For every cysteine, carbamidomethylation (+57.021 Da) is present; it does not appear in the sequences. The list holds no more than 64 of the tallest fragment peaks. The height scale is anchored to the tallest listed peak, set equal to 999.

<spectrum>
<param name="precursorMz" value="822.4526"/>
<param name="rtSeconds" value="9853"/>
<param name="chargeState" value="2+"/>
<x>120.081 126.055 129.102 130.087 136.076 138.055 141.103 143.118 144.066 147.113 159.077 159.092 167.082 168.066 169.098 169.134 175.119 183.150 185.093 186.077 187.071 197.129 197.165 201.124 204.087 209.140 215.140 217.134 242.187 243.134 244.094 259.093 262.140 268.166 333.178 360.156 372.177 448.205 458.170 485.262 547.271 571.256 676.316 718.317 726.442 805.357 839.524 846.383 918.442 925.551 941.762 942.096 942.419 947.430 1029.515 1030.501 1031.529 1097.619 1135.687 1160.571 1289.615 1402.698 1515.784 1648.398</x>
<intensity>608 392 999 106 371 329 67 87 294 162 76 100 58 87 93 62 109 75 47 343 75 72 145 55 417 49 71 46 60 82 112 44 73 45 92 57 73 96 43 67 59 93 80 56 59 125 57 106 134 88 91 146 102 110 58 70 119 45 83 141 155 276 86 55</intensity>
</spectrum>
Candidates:
1) KILEELIEEVDADK, 99%
Chemical formula: C72H122N16O27
Matched intensity: 35%
Neutral mass: 1642.891 Da
Order not shown by the fragments: none
Fragment assignments: 129.10: y1-H2O, 1402.70: y12, 147.11: y1, 1289.62: y11, 1160.57: y10, 918.44: y8, 805.36: y7, 1031.53: y9, 130.09: y1-NH3, 448.21: y4, 333.18: y3, 1515.78: y13, 676.32: y6, 262.14: y2, 372.18: internal LEE, 485.26: internal ILEE, 242.19: b2, 547.27: y5, 726.44: b6, 839.52: b7, 1097.62: b9

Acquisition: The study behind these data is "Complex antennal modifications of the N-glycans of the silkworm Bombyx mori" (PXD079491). The sample was sourced from Bombyx mori. Conditions of this sample: extract: HILIC glycopeptide enrichment, trypsin in-solution digest. The proteins were cleaved with trypsin. Instrument used: Q Exactive HF. Fragmentation used: HCD.